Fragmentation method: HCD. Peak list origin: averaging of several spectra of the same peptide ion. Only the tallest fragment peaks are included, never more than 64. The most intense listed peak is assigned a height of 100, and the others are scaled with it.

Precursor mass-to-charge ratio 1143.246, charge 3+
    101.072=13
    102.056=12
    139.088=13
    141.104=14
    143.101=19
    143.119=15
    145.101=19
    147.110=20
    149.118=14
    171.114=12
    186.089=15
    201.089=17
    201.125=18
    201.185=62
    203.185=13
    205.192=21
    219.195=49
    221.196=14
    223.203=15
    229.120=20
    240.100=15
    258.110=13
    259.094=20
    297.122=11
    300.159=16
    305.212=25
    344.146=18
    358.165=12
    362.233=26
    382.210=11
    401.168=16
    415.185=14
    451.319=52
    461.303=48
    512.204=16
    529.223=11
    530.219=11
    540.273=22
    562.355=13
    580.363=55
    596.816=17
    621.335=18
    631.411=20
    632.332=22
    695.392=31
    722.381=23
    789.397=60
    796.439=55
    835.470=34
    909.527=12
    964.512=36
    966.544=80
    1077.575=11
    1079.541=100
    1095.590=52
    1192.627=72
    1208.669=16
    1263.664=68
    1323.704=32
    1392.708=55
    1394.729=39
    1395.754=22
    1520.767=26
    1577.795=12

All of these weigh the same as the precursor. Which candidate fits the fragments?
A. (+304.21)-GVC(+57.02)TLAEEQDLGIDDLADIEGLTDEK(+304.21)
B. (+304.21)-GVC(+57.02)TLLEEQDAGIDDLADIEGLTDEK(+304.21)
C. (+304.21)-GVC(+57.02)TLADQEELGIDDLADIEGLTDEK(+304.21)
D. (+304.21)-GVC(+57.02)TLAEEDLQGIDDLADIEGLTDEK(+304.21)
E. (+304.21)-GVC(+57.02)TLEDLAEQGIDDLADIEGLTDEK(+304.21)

(+304.21)-GVC(+57.02)TLEDLAEQGIDDLADIEGLTDEK(+304.21), candidate E.

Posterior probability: 99%
Assigned peaks: imm. Q = 101.072; imm. E = 102.056; int(GI-CO) = 143.119; int(GI) = 171.114; int(QG) = 186.089; int(AE) = 201.089; int(DL-CO) = 201.125; int(DL) = 229.120; int(EQ-H2O) = 240.100; int(EQ) = 258.110; int(DLA) = 300.159; tag ion = 305.212; int(IDD) = 344.146; int(LED) = 358.165; b1 = 362.233; int(GIDD) = 401.168; int(DDLA) = 415.185; y1 = 451.319; b2 = 461.303; y2-H2O = 562.355; y2 = 580.363; b3 = 621.335; y3 = 695.392; b4 = 722.381; y4 = 796.439; b5 = 835.470; y5 = 909.527; b6 = 964.512; y6 = 966.544; y7-H2O = 1077.575; b7 = 1079.541; y7 = 1095.590; b8 = 1192.627; y8 = 1208.669; b9 = 1263.664; y9 = 1323.704; b10 = 1392.708; y10 = 1394.729; y10 iso1 = 1395.754; b11 = 1520.767; b12 = 1577.795